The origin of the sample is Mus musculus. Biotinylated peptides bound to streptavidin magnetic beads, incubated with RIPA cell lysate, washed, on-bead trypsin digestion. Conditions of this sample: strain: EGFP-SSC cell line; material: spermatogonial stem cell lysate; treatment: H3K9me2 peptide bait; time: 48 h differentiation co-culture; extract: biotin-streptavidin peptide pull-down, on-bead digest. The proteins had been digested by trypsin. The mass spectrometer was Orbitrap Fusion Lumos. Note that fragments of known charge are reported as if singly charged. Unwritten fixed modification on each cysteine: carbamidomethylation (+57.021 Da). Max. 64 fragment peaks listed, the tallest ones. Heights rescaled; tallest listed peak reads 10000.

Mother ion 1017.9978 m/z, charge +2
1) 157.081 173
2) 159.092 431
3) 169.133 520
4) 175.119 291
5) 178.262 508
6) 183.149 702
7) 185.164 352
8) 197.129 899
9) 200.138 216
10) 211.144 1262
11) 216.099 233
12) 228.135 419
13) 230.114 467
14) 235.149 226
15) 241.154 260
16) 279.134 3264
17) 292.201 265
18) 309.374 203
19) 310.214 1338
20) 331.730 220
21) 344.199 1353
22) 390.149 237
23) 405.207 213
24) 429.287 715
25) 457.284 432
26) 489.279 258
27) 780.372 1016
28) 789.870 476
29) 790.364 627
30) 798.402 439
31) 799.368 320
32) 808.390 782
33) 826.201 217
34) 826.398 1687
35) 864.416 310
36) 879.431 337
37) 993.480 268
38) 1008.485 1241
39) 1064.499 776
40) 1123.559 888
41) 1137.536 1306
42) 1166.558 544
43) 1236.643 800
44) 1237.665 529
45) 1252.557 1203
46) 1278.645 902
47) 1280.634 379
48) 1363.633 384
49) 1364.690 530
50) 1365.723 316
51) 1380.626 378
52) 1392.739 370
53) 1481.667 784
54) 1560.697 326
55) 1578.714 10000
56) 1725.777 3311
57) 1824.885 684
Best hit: LPVFPTQDEEVMMLTER (0.99)
Elemental formula: C89H143N21O29S2
Calculated monoisotopic mass: 2033.9802 Da
Share of listed intensity explained: 62%
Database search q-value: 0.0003
Species: Mus musculus
Neutral mass: 2033.981 Da
Order not fixed by the main ion series: L1-P2, M12-L14, T15-E16
Matched peaks:
internal PV-CO 169.133
y1 175.119
a2 183.149
internal PV 197.129
b2 211.144
internal TQ 230.114
b3-H2O 292.201
b3 310.214
internal PVF 344.199
y3 405.207
a4 429.287
b4 457.284
y6 780.372
y13++ 789.870
y7 879.431
y8 1008.485
y9 1137.536
y10 1252.557
y11 1380.626
y12 1481.667
y13-H2O 1560.697
y13 1578.714
y14 1725.777
y15 1824.885